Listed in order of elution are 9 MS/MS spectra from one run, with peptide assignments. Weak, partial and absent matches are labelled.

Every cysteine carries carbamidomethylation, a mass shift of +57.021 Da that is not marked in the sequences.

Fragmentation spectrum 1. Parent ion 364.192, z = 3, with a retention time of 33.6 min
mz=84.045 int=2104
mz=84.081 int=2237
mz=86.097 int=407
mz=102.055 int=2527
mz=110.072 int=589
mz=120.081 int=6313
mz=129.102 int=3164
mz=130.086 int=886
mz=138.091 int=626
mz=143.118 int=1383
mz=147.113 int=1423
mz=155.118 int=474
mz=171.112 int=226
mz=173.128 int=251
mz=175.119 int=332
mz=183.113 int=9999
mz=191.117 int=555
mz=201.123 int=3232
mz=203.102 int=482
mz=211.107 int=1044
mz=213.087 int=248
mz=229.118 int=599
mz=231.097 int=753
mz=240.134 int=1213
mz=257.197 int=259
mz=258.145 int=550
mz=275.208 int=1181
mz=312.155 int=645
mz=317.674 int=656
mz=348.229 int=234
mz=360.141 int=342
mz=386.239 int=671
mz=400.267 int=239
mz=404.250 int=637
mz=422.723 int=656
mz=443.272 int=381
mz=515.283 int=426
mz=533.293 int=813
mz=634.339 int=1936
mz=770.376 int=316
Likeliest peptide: EVEVTEEKK - 99%
Modified residues: none
Annotation:
147.113: y1
275.208: y2
404.250: y3
533.293: y4
634.339: y5
317.674: y5 2+
229.118: b2
129.102: y1-H2O
130.086: y1-NH3
257.197: y2-H2O
386.239: y3-H2O
515.283: y4-H2O
258.145: y4-H2O 2+
422.723: y7-H2O 2+
211.107: b2-H2O
102.055: a1
201.123: a2
360.141: internal-TEE
84.045: immonium E-H2O
84.081: immonium K-NH3

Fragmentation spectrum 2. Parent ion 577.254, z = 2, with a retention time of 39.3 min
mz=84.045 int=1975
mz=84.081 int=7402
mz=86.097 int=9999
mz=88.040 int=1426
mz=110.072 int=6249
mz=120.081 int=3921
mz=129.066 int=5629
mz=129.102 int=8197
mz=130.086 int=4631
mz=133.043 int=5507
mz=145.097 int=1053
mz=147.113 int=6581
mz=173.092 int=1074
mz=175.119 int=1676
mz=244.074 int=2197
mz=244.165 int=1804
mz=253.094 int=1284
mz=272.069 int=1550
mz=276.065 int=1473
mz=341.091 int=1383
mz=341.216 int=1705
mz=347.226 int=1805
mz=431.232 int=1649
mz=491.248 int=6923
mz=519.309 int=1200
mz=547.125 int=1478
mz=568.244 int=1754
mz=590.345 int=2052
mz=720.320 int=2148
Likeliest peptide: QCCDAATSIK - 90%
Modified residues: only the fixed ones
Annotation:
147.113: y1
347.226: y3
519.309: y5
590.345: y6
129.102: y1-H2O
130.086: y1-NH3
272.069: b2-NH3
547.125: b4-NH3
568.244: prec-H2O 2+
84.045: immonium Q-NH3
84.081: immonium K-NH3
86.097: immonium L/I
88.040: immonium D
133.043: immonium C(cam)

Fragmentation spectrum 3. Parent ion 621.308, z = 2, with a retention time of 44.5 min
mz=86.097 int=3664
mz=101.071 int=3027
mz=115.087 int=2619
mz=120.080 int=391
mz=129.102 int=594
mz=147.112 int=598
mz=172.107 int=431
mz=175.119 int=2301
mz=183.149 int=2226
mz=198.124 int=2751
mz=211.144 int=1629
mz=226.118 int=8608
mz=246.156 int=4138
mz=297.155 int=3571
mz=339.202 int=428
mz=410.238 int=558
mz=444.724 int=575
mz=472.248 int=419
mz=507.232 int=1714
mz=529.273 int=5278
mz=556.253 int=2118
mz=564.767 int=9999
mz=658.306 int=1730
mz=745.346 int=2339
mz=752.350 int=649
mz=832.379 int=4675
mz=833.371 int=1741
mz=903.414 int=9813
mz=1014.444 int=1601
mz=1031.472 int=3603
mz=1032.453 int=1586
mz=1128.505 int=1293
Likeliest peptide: IPQASSEGPEAR - 99%
Modified residues: none
Annotation:
175.119: y1
246.156: y2
472.248: y4
529.273: y5
745.346: y7
832.379: y8
903.414: y9
1031.472: y10
564.767: y11 2+
211.144: b2
339.202: b3
410.238: b4
1014.444: y10-NH3
507.232: y10-H2O 2+
556.253: y11-NH3 2+
752.350: b8-H2O
183.149: a2
198.124: internal-PQ-CO
226.118: internal-PQ
297.155: internal-PQA
86.097: immonium L/I
101.071: immonium Q

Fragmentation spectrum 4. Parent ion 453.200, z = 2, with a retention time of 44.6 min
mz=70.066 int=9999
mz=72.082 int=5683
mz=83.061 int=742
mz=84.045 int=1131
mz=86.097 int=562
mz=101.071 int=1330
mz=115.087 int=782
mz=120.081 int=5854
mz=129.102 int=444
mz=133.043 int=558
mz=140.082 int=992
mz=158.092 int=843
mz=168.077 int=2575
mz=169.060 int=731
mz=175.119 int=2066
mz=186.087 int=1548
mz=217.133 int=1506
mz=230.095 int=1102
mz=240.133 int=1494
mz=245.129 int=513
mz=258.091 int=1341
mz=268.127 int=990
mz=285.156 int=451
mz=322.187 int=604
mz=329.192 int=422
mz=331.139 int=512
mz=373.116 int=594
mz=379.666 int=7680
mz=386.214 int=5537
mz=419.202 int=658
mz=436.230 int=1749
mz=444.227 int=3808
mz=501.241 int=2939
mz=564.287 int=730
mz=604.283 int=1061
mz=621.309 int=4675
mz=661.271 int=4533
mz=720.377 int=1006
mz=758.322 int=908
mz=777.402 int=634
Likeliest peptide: FPCDGPGR - 99%
Modified residues: only the fixed ones
Annotation:
175.119: y1
329.192: y3
386.214: y4
501.241: y5
661.271: y6
331.139: y6 2+
758.322: y7
379.666: y7 2+
245.129: b2
158.092: y1-NH3
217.133: a2
230.095: internal-PC-CO
258.091: internal-PC
373.116: internal-PCD
70.066: immonium P
120.081: immonium F
133.043: immonium C(cam)
Probably mixed in: QGVGQNFR, charge 2, m/z 453.23; its peaks: b2 186.087, b3 285.156, y2 322.187, y3 436.230, y4 564.287, y5 621.309, y6 720.377, y7 777.402

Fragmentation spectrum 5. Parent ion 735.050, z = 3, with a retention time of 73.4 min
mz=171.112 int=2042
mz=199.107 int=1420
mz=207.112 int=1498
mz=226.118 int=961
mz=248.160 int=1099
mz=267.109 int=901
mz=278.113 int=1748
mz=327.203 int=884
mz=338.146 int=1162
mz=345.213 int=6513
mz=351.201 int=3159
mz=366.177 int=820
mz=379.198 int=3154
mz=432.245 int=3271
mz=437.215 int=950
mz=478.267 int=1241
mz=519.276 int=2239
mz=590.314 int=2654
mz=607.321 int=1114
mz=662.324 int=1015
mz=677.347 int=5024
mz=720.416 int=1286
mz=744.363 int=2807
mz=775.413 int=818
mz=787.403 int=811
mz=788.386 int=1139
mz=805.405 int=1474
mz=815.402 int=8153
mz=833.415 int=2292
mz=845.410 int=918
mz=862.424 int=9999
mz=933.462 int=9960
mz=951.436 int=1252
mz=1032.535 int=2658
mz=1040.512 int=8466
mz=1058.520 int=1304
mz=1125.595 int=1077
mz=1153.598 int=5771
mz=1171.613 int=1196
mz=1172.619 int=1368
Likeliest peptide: EPAVVEHAPAGLVAGQSASSPTK - 99%
Modified residues: none
Annotation:
248.160: y2
345.213: y3
432.245: y4
519.276: y5
590.314: y6
677.347: y7
805.405: y8
862.424: y9
933.462: y10
1032.535: y11
833.415: b8
1058.520: b11
1171.613: b12
327.203: y3-H2O
379.198: b4-H2O
478.267: b5-H2O
744.363: b7-H2O
815.402: b8-H2O
1040.512: b11-H2O
1153.598: b12-H2O
199.107: a2
171.112: internal-AV
226.118: internal-PAG
267.109: internal-EH
338.146: internal-EHA
366.177: internal-VEH
437.215: internal-VEHA
1172.619: b12 isotope

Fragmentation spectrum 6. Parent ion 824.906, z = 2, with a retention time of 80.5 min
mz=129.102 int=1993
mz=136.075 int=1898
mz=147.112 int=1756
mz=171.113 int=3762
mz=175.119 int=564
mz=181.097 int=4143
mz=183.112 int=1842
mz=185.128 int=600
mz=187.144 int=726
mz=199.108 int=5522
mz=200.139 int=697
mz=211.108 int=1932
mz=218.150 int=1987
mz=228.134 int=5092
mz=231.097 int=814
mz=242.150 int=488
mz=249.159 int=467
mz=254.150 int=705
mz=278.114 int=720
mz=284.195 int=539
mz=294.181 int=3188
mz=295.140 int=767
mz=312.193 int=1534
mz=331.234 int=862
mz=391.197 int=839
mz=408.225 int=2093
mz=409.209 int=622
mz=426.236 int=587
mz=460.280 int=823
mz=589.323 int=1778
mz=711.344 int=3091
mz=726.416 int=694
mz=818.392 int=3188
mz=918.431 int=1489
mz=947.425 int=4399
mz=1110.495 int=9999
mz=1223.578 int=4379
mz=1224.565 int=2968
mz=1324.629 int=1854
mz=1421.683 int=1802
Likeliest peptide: LNPTIYENDEELAK - 99%
Modified residues: none
Annotation:
147.112: y1
218.150: y2
331.234: y3
460.280: y4
589.323: y5
818.392: y7
947.425: y8
1110.495: y9
1223.578: y10
1324.629: y11
1421.683: y12
711.344: y12 2+
228.134: b2
426.236: b4
129.102: y1-H2O
211.108: b2-NH3
408.225: b4-H2O
409.209: b4-NH3
200.139: a2
171.113: internal-PT-CO
181.097: internal-PT-H2O
185.128: internal-LA
199.108: internal-PT
294.181: internal-PTI-H2O
312.193: internal-PTI
136.075: immonium Y

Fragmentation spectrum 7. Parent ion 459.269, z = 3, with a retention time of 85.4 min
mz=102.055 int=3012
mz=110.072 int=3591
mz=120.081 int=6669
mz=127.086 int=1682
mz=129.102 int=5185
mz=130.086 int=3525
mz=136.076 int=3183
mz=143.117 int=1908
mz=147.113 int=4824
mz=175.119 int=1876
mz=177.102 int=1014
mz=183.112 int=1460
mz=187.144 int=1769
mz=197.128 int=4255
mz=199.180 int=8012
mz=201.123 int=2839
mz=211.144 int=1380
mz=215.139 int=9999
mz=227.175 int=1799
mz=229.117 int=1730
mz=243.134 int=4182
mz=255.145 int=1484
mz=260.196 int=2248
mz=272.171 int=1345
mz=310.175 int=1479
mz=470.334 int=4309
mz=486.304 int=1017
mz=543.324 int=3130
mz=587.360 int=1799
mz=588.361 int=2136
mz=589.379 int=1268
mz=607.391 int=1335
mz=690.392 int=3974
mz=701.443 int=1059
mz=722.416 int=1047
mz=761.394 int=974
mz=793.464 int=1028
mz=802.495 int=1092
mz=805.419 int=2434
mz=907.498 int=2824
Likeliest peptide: ILEINADHPIIK - 99%
Modified residues: none
Annotation:
147.113: y1
260.196: y2
187.144: y3 2+
470.334: y4
607.391: y5
722.416: y6
907.498: y8
227.175: b2
129.102: y1-H2O
130.086: y1-NH3
199.180: a2
102.055: immonium E
110.072: immonium H
Probably mixed in: LDFGTIPR, charge 2, m/z 459.76; its peaks: y1 175.119, b2 229.117, y2 272.171, y4 486.304, y5 543.324, y6 690.392, y7 805.419

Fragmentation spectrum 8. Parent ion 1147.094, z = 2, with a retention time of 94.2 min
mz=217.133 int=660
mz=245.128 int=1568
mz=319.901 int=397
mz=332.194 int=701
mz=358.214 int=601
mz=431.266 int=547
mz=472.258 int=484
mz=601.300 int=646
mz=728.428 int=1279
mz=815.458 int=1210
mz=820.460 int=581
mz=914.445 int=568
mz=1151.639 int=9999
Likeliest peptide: VEPFLNENAQPPAASPSIVNAK - 60%
Annotation:
332.194: y3
431.266: y4
728.428: y7
815.458: y8
1151.639: y12
217.133: internal-PF-CO
245.128: internal-PF
358.214: internal-PFL
472.258: internal-PFLN
601.300: internal-PFLNE

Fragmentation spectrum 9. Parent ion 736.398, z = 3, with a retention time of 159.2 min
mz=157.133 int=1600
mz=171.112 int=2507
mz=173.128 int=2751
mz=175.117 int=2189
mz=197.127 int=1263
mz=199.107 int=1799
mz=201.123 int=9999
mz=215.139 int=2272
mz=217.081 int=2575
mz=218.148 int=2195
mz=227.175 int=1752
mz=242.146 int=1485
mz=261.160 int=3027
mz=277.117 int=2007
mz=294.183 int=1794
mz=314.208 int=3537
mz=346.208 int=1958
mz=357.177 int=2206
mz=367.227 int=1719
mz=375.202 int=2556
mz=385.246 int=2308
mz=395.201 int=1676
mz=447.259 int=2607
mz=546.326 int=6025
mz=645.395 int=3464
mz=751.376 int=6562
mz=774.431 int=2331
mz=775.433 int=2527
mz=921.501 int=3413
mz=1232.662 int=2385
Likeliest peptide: LFNMINELPTIFEVVTGAAK - 90%
Modified residues: none
Annotation:
218.148: y2
346.208: y4
447.259: y5
546.326: y6
645.395: y7
774.431: y8
921.501: y9
261.160: b2
375.202: b3
201.123: y2-NH3
171.112: internal-PT-CO
197.127: internal-TI-H2O
199.107: internal-PT
215.139: internal-TI
277.117: internal-FE
357.177: internal-INE

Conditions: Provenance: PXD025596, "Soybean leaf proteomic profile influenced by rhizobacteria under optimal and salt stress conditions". Species sampled: Glycine max. Sample details: material: leaf; setting: growth chamber, vermiculite; time: 28 days after planting. The peptides result from digestion with trypsin. The instrument in this experiment was Q Exactive HF.